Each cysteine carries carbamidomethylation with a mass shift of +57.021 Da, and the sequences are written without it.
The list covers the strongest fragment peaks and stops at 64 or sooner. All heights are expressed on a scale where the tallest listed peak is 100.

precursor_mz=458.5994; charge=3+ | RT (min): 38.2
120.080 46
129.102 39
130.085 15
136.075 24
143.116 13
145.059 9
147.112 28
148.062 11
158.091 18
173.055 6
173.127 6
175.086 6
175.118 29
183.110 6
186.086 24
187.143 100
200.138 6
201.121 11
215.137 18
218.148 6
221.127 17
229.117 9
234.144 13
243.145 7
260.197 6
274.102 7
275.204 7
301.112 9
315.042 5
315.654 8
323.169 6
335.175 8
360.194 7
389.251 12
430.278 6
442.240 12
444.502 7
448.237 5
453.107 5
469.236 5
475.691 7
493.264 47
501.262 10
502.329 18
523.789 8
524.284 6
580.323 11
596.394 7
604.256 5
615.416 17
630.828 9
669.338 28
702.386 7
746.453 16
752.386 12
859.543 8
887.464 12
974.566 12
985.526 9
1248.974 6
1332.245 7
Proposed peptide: TLNADLMIINKK
Certainty: confident
Alternative assignments: none found
Formula: C60H108N16O18S
Monoisotopic mass: 1372.7748 Da
Explained intensity: 38%
Bond coverage: 9 of 11
Organism: Caenorhabditis elegans
Order not fixed by the main ion series: T1-L2, N3-A4
Fragment annotation:
mz,ion
147.112,y1 +K
275.204,y2 +K
389.251,y3 +N
502.329,y4 +I
615.416,y5 +I
746.453,y6 +M
859.543,y7 +L
430.278,y7 2+
974.566,y8 +D
580.323,y10 2+ +NA
215.137,b2 +TL
985.526,b9
129.102,y1-H2O
130.085,y1-NH3
187.143,a2
301.112,internal NAD

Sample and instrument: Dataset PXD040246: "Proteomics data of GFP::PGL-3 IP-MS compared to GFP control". Sample: Caenorhabditis elegans. The sample: material: embryos; treatment: heat stress (26 °C); extract: GFP-Trap immunoprecipitation. For digestion, trypsin was used. Acquired on Orbitrap Exploris 480 with HCD.